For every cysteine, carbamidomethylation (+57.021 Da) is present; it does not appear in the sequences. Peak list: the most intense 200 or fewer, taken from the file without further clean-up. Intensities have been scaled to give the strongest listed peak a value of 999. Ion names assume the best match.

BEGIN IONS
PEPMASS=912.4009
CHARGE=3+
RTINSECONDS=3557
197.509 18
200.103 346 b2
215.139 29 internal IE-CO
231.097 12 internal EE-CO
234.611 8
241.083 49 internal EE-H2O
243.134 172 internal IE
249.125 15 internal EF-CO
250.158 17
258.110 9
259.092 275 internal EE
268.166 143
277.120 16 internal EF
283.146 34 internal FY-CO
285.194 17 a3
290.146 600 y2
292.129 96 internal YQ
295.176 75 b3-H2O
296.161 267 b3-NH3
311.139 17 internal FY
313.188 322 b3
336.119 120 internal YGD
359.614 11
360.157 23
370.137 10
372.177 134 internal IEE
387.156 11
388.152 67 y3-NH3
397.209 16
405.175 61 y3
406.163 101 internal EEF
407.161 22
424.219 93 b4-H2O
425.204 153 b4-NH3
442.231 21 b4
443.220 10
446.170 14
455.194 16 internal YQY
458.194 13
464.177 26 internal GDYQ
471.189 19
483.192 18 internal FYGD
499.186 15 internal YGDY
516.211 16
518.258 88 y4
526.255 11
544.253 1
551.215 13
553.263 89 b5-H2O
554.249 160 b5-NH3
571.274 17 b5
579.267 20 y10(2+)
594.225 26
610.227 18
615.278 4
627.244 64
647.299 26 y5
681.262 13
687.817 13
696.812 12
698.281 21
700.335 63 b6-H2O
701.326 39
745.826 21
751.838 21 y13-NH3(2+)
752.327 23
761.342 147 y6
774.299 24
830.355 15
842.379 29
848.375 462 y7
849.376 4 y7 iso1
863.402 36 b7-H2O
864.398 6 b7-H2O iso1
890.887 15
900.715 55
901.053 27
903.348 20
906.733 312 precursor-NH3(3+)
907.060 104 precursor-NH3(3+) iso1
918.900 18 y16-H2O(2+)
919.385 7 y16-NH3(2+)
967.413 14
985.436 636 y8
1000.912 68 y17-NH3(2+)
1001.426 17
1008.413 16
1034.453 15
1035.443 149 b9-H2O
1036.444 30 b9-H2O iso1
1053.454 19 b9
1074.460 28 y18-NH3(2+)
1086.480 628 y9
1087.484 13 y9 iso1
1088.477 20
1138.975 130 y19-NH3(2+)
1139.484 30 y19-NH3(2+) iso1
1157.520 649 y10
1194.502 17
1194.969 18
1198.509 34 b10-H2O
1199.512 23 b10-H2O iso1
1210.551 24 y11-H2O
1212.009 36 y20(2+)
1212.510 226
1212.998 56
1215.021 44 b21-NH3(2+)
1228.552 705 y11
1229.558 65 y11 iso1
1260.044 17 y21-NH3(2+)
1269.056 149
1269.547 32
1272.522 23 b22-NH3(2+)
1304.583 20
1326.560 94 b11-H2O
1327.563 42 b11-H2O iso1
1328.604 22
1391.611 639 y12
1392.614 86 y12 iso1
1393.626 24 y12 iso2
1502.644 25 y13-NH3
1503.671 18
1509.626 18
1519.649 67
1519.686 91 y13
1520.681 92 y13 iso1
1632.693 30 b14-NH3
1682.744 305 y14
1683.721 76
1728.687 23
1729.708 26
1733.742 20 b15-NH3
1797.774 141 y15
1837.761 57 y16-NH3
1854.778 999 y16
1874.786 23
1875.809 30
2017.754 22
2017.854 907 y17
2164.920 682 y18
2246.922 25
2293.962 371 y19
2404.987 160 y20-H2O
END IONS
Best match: QAIEEFYGDYQYAATHSNELDDR
Confidence: very strong
Modifications: none | Precursor mass error: +0.9 ppm | Intensity explained: 88% | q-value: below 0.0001 | Protein match: Glutaminase GtaA (SMACR_06286, A0A8S8ZZ04) | Protein's organism: Sordaria macrospora | Residues whose order the peaks leave open: Q1-A2, D22-R23

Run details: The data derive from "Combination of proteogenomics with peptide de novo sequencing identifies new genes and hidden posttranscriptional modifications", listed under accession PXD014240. The origin of the sample is Sordaria macrospora. Experimental condition: strain: R19027 (wild type); genotype: wild type; genome: PRJNA391581; material: mycelium; time: 7 days; medium: BMM liquid medium; method: trypsin digestion, pH 8. The enzyme used for digestion was trypsin.